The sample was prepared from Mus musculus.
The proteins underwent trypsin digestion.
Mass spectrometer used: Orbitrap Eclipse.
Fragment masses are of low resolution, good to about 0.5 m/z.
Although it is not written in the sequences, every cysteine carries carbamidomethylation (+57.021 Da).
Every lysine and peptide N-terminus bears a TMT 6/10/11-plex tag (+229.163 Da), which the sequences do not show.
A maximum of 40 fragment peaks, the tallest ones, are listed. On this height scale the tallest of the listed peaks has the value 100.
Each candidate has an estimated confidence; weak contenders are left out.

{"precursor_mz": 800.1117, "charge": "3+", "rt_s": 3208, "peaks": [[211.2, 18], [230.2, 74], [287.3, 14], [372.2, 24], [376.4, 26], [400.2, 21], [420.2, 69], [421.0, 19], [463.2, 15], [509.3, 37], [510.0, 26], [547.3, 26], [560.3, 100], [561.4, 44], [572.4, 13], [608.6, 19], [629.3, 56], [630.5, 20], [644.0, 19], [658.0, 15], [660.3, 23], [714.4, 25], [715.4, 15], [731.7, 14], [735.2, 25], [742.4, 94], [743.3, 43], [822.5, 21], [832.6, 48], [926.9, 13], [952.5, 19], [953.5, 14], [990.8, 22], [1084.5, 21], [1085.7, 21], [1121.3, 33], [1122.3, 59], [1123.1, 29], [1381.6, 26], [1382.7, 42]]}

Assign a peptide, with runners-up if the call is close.
GLFIKPTVFSDVTDNMR, 99%

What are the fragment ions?
- y3, 420.2
- y6, 735.2
- y9, 1084.5
- y12, 1381.6
- y14(2+), 926.9
- b1, 287.3
- b2, 400.2
- b3, 547.3
- b4, 660.3
- b5(2+), 509.3
- b7(2+), 608.6
- b8(2+), 658.0
- b9(2+), 731.7
- b11(2+), 832.6
- a2, 372.2
- y3+i, 421.0

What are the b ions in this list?
b1, b2, b3, b4, b5, b7, b8, b9 and b11.

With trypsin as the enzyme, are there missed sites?
It has none.

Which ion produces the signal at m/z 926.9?
What appears at m/z 926.9 is y14(2+), namely the last 14 residues (IKPTVFSDVTDNMR), charge 2+.

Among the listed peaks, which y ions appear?
y3, y6, y9, y12 and y14.